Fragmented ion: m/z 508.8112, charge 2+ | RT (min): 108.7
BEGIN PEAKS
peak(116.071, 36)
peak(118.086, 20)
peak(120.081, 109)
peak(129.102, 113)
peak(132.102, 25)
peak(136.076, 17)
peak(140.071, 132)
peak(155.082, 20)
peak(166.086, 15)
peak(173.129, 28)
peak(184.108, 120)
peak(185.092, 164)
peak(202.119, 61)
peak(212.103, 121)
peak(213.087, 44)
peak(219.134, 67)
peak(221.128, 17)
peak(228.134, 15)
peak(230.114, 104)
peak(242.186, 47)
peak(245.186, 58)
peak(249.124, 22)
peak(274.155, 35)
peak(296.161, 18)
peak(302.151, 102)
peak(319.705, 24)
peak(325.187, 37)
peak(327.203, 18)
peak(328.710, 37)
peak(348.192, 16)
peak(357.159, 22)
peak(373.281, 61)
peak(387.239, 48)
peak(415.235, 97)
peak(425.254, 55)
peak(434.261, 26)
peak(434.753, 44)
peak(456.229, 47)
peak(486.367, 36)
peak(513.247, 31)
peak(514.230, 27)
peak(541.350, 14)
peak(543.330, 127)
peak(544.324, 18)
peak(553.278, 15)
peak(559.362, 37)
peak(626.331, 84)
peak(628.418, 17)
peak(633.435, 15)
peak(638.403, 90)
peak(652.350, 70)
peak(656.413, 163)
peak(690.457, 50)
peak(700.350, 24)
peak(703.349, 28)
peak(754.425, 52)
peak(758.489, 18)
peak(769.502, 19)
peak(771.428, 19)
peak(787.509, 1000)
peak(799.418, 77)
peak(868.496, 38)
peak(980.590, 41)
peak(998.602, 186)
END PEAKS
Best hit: QTPGFLKLL
Confidence: confident
Lower-ranked matches: none
PTMs: none
Molecular formula: C49H81N11O12
Bonds covered: 7 of 8
Protein match: Derlin-3 (DERL3, Q96Q80)
Protein positions: 200-208
Organism: Homo sapiens
Neutral mass: 1015.608 Da
Residues whose order the peaks leave open: Q1-T2
Assignments:
| m/z | ion |
|---|---|
| 120.081 | immonium F |
| 132.102 | y_1 |
| 155.082 | internal PG |
| 202.119 | a_2 |
| 212.103 | b_2-H2O |
| 213.087 | b_2-NH3 |
| 230.114 | b_2 |
| 242.186 | internal LK |
| 245.186 | y_2 |
| 302.151 | internal PGF |
| 373.281 | y_3 |
| 415.235 | internal PGFL |
| 434.261 | b_8-H2O 2+ |
| 434.753 | b_8-NH3 2+ |
| 486.367 | y_4 |
| 513.247 | b_5-H2O |
| 514.230 | b_5-NH3 |
| 543.330 | internal PGFLK |
| 626.331 | b_6-H2O |
| 633.435 | y_5 |
| 656.413 | internal PGFLKL |
| 690.457 | y_6 |
| 754.425 | b_7-H2O |
| 787.509 | y_7 |
| 868.496 | b_8-NH3 |

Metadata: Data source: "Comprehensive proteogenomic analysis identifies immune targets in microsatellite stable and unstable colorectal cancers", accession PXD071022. organism=Homo sapiens. The sample: material: primary tumor tissue (colon); clinical group: colorectal adenocarcinoma; extract: HLA class I peptides (W6/32 immunoprecipitation). No protease step here; the peptides were measured undigested. Spectrometer: Orbitrap Ascend.